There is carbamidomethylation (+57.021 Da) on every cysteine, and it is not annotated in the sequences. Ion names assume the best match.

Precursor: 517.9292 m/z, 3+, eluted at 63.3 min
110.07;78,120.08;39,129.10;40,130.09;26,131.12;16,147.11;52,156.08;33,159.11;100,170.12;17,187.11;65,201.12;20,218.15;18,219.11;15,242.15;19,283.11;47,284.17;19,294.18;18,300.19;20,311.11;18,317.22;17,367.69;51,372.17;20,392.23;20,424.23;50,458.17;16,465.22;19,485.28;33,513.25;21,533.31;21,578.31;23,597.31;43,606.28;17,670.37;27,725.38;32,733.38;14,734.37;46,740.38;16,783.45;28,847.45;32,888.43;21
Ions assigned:
mz,ion
147.11,y1 +K
888.43,y8
513.25,y9^2+ +H
606.28,y10^2+ +W
242.15,b2 +IQ
129.10,y1-H2O
130.09,y1-NH3
110.07,imm H
Candidates:
1) IQVWHAEHSGM(ox)LK (prob. 0.90)
Mods: oxidation on M11 | Calculated mass: 1550.7664 Da | Precursor mass error: -0.4 ppm | Intensity explained: 22% | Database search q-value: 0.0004 | Protein match: Ezrin (EZR, A0A8V0XUZ3) | Organism: Gallus gallus | Measured neutral mass: 1550.766 Da | Residues the ladder does not order: I1-Q2, A6-L12

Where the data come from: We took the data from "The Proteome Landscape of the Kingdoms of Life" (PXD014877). A survey of the proteomes of about 100 taxonomically diverse organisms from all kingdoms of life (bacteria, archaea, protists, fungi, plants, animals), measured with one standardized workflow using a microstructured chromatography column. Eukaryotic digests were split into 8 high-pH reversed-phase fractions, while prokaryotes were measured as single runs. The data are used to compare proteome composition across species and to train peptide property prediction. Sample details: organism: Gallus gallus; fraction: high-pH fraction 7. Proteolysis: trypsin. MS instrument: Q Exactive | fragmentation: HCD.